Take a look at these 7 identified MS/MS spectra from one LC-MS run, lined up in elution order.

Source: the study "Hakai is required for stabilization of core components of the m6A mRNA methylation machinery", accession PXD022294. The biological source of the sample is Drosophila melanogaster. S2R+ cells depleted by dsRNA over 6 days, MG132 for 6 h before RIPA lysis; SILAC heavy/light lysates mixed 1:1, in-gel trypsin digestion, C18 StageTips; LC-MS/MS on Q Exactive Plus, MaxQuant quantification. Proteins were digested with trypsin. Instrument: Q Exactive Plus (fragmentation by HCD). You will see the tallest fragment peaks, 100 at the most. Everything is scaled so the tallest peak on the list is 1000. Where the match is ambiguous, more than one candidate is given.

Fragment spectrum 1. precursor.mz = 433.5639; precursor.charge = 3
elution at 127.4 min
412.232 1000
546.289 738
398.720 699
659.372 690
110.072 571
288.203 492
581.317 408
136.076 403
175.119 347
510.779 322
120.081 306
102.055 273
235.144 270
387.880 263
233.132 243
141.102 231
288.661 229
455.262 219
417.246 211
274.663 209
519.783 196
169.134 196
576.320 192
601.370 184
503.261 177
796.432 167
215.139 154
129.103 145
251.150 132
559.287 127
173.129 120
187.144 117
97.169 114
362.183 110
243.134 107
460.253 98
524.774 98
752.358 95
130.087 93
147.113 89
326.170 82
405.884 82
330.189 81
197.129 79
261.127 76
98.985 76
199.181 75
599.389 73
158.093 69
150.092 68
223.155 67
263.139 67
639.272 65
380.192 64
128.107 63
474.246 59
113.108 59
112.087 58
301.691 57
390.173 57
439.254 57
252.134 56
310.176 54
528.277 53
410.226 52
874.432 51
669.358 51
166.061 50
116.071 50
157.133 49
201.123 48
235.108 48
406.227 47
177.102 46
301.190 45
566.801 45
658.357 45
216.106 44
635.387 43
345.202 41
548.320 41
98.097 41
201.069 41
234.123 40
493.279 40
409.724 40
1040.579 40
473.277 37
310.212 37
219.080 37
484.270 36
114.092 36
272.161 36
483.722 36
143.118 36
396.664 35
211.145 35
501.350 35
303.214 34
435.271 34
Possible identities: {"M[+15.9949]LEIHIEELR": "99%"}
Order not shown by the fragments: none
Peak assignments: 175.12 [y1]; 288.20 [y2]; 417.25 [y3]; 546.29 [y4]; 659.37 [y5]; 330.19 [y5++]; 796.43 [y6]; 398.72 [y6++]; 455.26 [y7++]; 519.78 [y8++]; 576.32 [y9++]; 261.13 [b2]; 390.17 [b3]; 158.09 [y1-NH3]; 528.28 [y4-H2O]; 510.78 [y8-H2O++]; 197.13 [b2-CH4SO]; 326.17 [b3-CH4SO]; 439.25 [b4-CH4SO]; 233.13 [a2]; 412.23 [precursor-CH4SO+++]; 215.14 [LE-CO internal]; 223.16 [IH-CO internal]; 243.13 [LE internal]; 251.15 [IH internal]; 362.18 [EIH-H2O internal]; 380.19 [EIH internal]; 493.28 [LEIH internal]; 102.06 [imm(E)]; 110.07 [imm(H)]; 112.09 [imm(R-NH3)]

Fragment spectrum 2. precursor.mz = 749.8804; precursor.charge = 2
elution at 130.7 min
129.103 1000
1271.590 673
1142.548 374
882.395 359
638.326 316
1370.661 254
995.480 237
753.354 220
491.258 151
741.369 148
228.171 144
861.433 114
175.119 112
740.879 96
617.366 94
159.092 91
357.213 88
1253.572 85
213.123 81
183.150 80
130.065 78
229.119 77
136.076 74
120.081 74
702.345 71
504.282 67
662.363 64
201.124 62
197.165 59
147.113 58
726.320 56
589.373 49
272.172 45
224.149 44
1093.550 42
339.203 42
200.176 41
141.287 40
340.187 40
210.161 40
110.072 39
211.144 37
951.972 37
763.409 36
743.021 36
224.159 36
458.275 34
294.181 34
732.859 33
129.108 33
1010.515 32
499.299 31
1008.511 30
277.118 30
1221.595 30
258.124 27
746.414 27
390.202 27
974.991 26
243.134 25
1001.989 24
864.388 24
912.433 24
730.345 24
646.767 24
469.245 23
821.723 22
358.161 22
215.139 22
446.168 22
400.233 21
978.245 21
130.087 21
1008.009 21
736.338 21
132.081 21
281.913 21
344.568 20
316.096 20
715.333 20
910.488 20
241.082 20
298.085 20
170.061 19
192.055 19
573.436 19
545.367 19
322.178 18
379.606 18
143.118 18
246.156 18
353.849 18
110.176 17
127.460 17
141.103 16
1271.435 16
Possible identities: {"KVEFLEDFGSTAR": "99%"}
Order not shown by the fragments: G9-T11
Peak assignments: 175.12 [y1]; 246.16 [y2]; 491.26 [y5]; 638.33 [y6]; 753.35 [y7]; 882.40 [y8]; 995.48 [y9]; 1142.55 [y10]; 1271.59 [y11]; 1370.66 [y12]; 228.17 [b2]; 357.21 [b3]; 504.28 [b4]; 617.37 [b5]; 746.41 [b6]; 861.43 [b7]; 1008.51 [b8]; 864.39 [y8-H2O]; 1253.57 [y11-H2O]; 210.16 [b2-H2O]; 211.14 [b2-NH3]; 339.20 [b3-H2O]; 340.19 [b3-NH3]; 200.18 [a2]; 589.37 [a5]; 740.88 [precursor-H2O++]; 741.37 [precursor-NH3++]; 201.12 [VE-CO internal]; 215.14 [LE-CO internal]; 229.12 [VE internal]; 243.13 [LE internal]; 277.12 [EF internal]; 358.16 [LED internal]; 390.20 [EFL internal]; 120.08 [imm(F)]

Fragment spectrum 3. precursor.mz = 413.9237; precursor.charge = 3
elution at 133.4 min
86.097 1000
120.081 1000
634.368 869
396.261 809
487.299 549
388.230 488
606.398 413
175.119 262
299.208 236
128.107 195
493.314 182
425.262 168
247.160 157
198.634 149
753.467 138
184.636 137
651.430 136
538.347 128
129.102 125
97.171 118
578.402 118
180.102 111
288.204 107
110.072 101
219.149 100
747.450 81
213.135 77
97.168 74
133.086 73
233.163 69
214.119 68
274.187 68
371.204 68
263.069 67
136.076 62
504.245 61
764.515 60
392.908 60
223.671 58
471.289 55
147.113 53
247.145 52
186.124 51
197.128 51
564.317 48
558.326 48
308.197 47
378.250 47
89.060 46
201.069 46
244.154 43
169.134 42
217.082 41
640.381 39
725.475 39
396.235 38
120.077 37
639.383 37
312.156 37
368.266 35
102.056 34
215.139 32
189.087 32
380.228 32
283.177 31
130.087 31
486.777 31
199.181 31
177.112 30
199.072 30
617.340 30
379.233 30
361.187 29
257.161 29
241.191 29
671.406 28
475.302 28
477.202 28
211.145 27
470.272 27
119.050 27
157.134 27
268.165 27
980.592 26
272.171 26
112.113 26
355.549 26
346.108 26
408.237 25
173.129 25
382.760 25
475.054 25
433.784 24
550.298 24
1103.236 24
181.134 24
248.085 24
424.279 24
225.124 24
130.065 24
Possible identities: {"KGIPPLFVNVR": "99%"}
Order not shown by the fragments: K1-G2
Peak assignments: 175.12 [y1]; 274.19 [y2]; 388.23 [y3]; 487.30 [y4]; 244.15 [y4++]; 634.37 [y5]; 747.45 [y6]; 186.12 [b2]; 299.21 [b3]; 396.26 [b4]; 198.63 [b4++]; 493.31 [b5]; 247.16 [b5++]; 606.40 [b6]; 753.47 [b7]; 257.16 [y2-NH3]; 371.20 [y3-NH3]; 470.27 [y4-NH3]; 617.34 [y5-NH3]; 378.25 [b4-H2O]; 379.23 [b4-NH3]; 475.30 [b5-H2O]; 368.27 [a4]; 578.40 [a6]; 725.48 [a7]; 211.15 [IP internal]; 214.12 [VN internal]; 219.15 [FV-CO internal]; 247.15 [FV internal]; 268.17 [GIP internal]; 308.20 [IPP internal]; 361.19 [FVN internal]; 86.10 [imm(L/I)]; 120.08 [imm(F)]
Looks chimeric with: IM[+15.9949]DTLLIHLR [z=3] - 288.20 [y2]; 425.26 [y3]; 477.20 [b4]; 538.35 [y4]; 651.43 [y5]; 764.52 [y6]; 980.59 [y8]

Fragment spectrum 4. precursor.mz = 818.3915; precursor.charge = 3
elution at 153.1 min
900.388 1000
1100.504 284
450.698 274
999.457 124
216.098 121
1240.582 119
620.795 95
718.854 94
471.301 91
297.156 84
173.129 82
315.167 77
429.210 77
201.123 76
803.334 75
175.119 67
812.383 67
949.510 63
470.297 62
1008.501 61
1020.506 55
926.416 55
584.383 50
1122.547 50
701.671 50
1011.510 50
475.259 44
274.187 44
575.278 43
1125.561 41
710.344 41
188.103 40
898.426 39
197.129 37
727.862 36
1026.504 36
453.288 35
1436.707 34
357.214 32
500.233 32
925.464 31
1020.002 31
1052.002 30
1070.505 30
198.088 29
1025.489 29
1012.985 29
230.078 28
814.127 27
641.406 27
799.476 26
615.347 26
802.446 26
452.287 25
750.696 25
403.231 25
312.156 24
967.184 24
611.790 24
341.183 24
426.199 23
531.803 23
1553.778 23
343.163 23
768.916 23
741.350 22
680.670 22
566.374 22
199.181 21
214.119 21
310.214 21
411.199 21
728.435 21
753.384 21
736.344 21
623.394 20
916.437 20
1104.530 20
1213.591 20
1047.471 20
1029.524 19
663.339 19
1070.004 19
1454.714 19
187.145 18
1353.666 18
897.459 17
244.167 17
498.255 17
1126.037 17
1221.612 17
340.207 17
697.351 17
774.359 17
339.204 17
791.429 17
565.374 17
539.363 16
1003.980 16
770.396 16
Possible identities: {"NTVNPDKELNDITVPC[+125.0477]GDEVR": "99%"}
Order not shown by the fragments: N1-T2, P5-E8, G17-D18
Peak assignments: 175.12 [y1]; 274.19 [y2]; 403.23 [y3]; 575.28 [y5]; 803.33 [y6]; 900.39 [y7]; 450.70 [y7++]; 999.46 [y8]; 500.23 [y8++]; 1100.50 [y9]; 1213.59 [y10]; 1012.99 [y17++]; 1070.00 [y18++]; 216.10 [b2]; 315.17 [b3]; 429.21 [b4]; 898.43 [b8]; 1011.51 [b9]; 1125.56 [b10]; 1240.58 [b11]; 620.80 [b11++]; 1353.67 [b12]; 1454.71 [b13]; 727.86 [b13++]; 1553.78 [b14]; 1003.98 [y17-H2O++]; 198.09 [b2-H2O]; 297.16 [b3-H2O]; 411.20 [b4-H2O]; 611.79 [b11-H2O++]; 1436.71 [b13-H2O]; 718.85 [b13-H2O++]; 188.10 [a2]; 812.38 [precursor-H2O+++]; 173.13 [TV-CO internal]; 197.13 [VP internal]; 201.12 [TV internal]; 214.12 [VN internal]; 230.08 [ND internal]; 341.18 [PDK internal]; 343.16 [LND internal]; 426.20 [VNPD internal]; 697.35 [PDKELN internal]; 1070.51 [y18++ M+1]

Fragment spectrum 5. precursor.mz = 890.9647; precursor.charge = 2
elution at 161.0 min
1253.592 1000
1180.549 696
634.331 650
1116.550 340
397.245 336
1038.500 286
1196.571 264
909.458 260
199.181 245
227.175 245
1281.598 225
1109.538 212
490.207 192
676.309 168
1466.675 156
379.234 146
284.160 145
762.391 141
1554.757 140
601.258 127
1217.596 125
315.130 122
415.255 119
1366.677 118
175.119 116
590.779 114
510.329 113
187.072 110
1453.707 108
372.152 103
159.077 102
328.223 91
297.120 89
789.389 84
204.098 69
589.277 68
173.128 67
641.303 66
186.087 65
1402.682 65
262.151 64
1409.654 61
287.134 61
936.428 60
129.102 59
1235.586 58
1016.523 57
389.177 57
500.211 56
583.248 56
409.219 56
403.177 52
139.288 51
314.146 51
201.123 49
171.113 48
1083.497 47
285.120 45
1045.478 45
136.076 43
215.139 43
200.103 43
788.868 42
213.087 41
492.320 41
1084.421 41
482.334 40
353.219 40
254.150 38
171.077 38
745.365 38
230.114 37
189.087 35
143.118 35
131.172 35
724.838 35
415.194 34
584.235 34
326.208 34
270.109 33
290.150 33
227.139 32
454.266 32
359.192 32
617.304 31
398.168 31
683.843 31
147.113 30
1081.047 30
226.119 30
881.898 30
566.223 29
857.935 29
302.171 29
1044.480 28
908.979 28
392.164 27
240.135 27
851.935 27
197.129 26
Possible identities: {"LITSIGSAEFQPQFSR": "99%"}
Order not shown by the fragments: P12-Q13
Peak assignments: 175.12 [y1]; 262.15 [y2]; 409.22 [y3]; 634.33 [y5]; 762.39 [y6]; 909.46 [y7]; 1038.50 [y8]; 1109.54 [y9]; 1196.57 [y10]; 1253.59 [y11]; 1366.68 [y12]; 683.84 [y12++]; 1453.71 [y13]; 1554.76 [y14]; 227.18 [b2]; 328.22 [b3]; 415.26 [b4]; 617.30 [y5-NH3]; 745.37 [y6-NH3]; 1235.59 [y11-H2O]; 397.25 [b4-H2O]; 510.33 [b5-H2O]; 199.18 [a2]; 143.12 [IG-CO internal]; 159.08 [SA internal]; 171.08 [TS-H2O internal]; 171.11 [IG internal]; 173.13 [SI-CO internal]; 189.09 [TS internal]; 197.13 [IT-H2O internal]; 201.12 [SI internal]; 215.14 [IT internal]; 226.12 [QP internal]; 284.16 [ITS-H2O internal]; 302.17 [ITS internal]; 359.19 [TSIG internal]
Looks chimeric with: DAQGQTPFM[+15.9949]LSVSC[+125.0477]R [z=2] - 187.07 [b2]; 315.13 [b3]; 372.15 [b4]; 403.18 [y2]; 490.21 [y3]; 500.21 [b5]; 589.28 [y4]; 601.26 [b6]; 676.31 [y5]; 789.39 [y6]; 936.43 [y7]; 1083.50 [y8]; 1180.55 [y9]; 1281.60 [y10]; 1409.65 [y11]; 1466.68 [y12]

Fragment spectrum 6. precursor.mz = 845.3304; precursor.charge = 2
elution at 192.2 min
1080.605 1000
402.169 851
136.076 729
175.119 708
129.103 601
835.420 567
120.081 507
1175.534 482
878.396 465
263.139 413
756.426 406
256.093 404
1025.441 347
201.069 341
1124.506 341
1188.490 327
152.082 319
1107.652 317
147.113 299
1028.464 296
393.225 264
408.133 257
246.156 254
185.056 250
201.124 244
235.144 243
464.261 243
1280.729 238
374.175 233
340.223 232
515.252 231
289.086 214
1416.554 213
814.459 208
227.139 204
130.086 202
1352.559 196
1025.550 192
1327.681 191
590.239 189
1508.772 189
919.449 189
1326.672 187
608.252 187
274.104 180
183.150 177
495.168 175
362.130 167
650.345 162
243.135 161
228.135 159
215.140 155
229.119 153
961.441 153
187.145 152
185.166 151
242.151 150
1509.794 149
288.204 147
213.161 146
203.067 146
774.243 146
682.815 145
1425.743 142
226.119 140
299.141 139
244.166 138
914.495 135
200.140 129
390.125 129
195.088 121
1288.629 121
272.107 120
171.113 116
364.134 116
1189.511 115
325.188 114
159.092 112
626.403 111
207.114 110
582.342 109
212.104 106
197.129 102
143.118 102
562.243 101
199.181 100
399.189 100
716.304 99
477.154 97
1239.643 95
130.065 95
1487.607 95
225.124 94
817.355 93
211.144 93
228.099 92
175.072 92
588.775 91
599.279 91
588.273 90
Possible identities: {"DSAC[+125.0477]YM[+15.9949]C[+125.0477]WAFAR": "99%"}
Order not shown by the fragments: D1-S2
Peak assignments: 175.12 [y1]; 246.16 [y2]; 393.23 [y3]; 464.26 [y4]; 650.35 [y5]; 878.40 [y6]; 1025.44 [y7]; 1188.49 [y8]; 1416.55 [y9]; 1487.61 [y10]; 203.07 [b2]; 274.10 [b3]; 961.44 [y7-CH4SO]; 1124.51 [y8-CH4SO]; 1352.56 [y9-CH4SO]; 185.06 [b2-H2O]; 256.09 [b3-H2O]; 175.07 [a2]; 120.08 [imm(F)]; 136.08 [imm(Y)]; 159.09 [imm(W)]

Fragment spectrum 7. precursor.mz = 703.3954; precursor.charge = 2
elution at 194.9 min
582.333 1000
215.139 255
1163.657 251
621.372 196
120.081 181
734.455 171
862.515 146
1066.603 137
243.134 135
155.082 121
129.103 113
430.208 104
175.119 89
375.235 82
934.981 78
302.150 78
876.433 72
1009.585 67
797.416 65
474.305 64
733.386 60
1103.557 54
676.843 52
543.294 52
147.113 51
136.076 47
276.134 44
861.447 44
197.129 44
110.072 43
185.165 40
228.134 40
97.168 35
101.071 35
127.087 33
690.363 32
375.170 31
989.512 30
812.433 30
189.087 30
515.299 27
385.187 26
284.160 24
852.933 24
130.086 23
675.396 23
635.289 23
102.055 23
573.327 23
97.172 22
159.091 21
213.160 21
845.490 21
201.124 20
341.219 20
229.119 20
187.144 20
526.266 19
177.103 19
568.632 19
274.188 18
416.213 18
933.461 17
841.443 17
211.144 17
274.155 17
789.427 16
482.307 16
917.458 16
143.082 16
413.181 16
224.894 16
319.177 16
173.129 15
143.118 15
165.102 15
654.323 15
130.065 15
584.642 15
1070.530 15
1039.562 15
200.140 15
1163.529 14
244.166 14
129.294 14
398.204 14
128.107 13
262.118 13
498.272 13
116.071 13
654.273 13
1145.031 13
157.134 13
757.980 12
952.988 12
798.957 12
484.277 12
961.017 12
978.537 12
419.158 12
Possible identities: {"IEPGFQLFVTVR": "99%"}
Order not shown by the fragments: I1-E2
Peak assignments: 175.12 [y1]; 274.19 [y2]; 375.24 [y3]; 474.31 [y4]; 621.37 [y5]; 734.46 [y6]; 862.52 [y7]; 1009.59 [y8]; 1066.60 [y9]; 1163.66 [y10]; 582.33 [y10++]; 243.13 [b2]; 845.49 [y7-NH3]; 573.33 [y10-H2O++]; 526.27 [b5-H2O]; 654.32 [b6-H2O]; 215.14 [a2]; 127.09 [PG-CO internal]; 155.08 [PG internal]; 173.13 [VT-CO internal]; 201.12 [VT internal]; 276.13 [FQ internal]; 302.15 [PGF internal]; 430.21 [PGFQ internal]; 543.29 [PGFQL internal]; 690.36 [PGFQLF internal]; 101.07 [imm(Q)]; 102.06 [imm(E)]; 120.08 [imm(F)]
Looks chimeric with: STINILQM[+15.9949]IC[+125.0477]K [z=2] - 147.11 [y1]; 189.09 [b2]; 375.17 [y2]; 416.21 [b4]; 635.29 [y4]; 876.43 [y6]; 989.51 [y7]; 1103.56 [y8]